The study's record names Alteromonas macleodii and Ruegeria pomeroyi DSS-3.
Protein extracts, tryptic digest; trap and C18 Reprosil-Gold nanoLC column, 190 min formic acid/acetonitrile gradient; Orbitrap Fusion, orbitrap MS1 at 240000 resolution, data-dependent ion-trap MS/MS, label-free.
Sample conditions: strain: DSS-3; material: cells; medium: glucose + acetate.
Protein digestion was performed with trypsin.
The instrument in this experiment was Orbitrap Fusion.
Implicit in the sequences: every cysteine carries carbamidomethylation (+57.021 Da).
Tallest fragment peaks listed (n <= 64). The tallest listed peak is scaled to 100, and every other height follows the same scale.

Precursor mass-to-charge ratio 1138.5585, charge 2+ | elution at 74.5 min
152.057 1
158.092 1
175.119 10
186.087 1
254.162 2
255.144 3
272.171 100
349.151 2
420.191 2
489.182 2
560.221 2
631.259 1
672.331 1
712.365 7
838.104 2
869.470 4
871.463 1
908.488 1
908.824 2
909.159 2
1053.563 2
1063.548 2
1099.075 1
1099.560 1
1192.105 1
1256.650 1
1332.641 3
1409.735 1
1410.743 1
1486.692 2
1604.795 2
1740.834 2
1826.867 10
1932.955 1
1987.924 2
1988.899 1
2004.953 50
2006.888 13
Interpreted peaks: 175.119 = y1, 272.171 = y2, 672.331 = y6, 186.087 = b2, 349.151 = b3, 420.191 = b4, 1604.795 = b16, 2004.953 = b20, 254.162 = y2-18, 255.144 = y2-17, 1486.692 = y14-18, 1740.834 = y17-17, 1987.924 = b20-17, 158.092 = a2
Rank 1: GQYAVPVGGVGQGYRDEVGDPR, probability 90%
Monoisotopic mass: 2275.0982 Da; Precursor error: +1.9 ppm; Intensity explained: 74%; Bonds covered: 6 of 21; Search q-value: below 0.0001; Source protein: Glucose-6-phosphate 1-dehydrogenase (zwf-1, Q5LRS7); Location: 282-303; Residues the ladder does not order: G1-Q2, V5-D16, E17-D20